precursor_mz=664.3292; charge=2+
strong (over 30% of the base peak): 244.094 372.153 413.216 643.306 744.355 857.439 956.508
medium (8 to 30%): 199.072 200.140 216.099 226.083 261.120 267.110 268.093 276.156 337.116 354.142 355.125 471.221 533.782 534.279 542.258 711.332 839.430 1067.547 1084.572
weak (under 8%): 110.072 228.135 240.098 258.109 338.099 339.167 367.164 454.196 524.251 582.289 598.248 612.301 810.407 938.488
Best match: NEQVLTTEHEK (confidence 0.99)
Modifications: none
Calculated mass: 1326.6416 Da
Mass error: +1.7 ppm
From protein: Probable splicing factor YJU2B (YJU2B, P13994)
Position in protein: 127-137
Stretches of unproven order: N1-E2, E10-K11
Assignments: 857.439 = y7 | 372.153 = b3 | 744.355 = y6 | 956.508 = y8 | 244.094 = b2 | 413.216 = y3 | 643.306 = y5 | 216.099 = a2 | 534.279 = y9-NH3++ | 471.221 = b4 | 1084.572 = y9 | 533.782 = y9-H2O++ | 1067.547 = y9-NH3 | 355.125 = b3-NH3 | 226.083 = b2-H2O | 542.258 = y4 | 267.110 = int. EH | 839.430 = y7-H2O | 354.142 = b3-H2O | 200.140 = int. QV-CO | 276.156 = y2 | 240.098 = int. EQ-H2O | 110.072 = H immonium | 258.109 = int. EQ | 228.135 = int. QV | 454.196 = b4-NH3 | 524.251 = y4-H2O

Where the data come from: In terms of species, the sample is from Homo sapiens. Precursors were fragmented using HCD.